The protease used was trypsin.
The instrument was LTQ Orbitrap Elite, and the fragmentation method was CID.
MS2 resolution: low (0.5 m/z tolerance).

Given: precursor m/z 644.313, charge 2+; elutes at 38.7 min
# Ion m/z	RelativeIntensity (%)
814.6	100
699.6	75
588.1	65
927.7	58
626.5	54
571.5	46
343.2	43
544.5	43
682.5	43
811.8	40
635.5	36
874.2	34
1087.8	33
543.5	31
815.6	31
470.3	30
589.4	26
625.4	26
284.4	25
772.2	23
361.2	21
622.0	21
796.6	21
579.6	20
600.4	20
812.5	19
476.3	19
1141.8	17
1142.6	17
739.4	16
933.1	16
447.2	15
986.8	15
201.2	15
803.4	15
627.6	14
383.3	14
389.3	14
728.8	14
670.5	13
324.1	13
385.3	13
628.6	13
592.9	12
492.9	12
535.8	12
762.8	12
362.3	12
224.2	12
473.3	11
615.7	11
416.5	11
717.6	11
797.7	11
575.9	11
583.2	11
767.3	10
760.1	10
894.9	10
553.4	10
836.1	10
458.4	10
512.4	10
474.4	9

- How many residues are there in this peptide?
  A total of 10 residues.

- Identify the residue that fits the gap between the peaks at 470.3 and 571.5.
  Observed 101.2, residue mass 101.0, matched to threonine (T).

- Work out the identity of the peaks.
  284.4 y2 +HK, 470.3 y3 +W, 571.5 y4 +T, 699.6 y5 +Q, 814.6 y6 +D, 927.7 y7 +I, 1087.8 y8 +C(+57.02), 544.5 y8 2+, 588.1 y9 2+ +S, 201.2 b2 +IS, 361.2 b3 +C(+57.02), 589.4 b5 +ID, 717.6 b6 +Q, 1141.8 b9 +TWH, 553.4 y4-H2O, 796.6 y6-H2O, 343.2 b3-H2O, 635.5 parent-H2O 2+, 797.7 y6-H2O isotope, 815.6 y6 isotope

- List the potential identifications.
  ISC(+57.02)IDQTWHK (0.99)

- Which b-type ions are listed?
  b2, b3, b5, b6 and b9.

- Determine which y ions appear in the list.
  y2, y3, y4, y5, y6, y7, y8 and y9.

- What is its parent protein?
  Nebulin-related-anchoring protein (Nrap, Q80XB4), residues 19 to 28.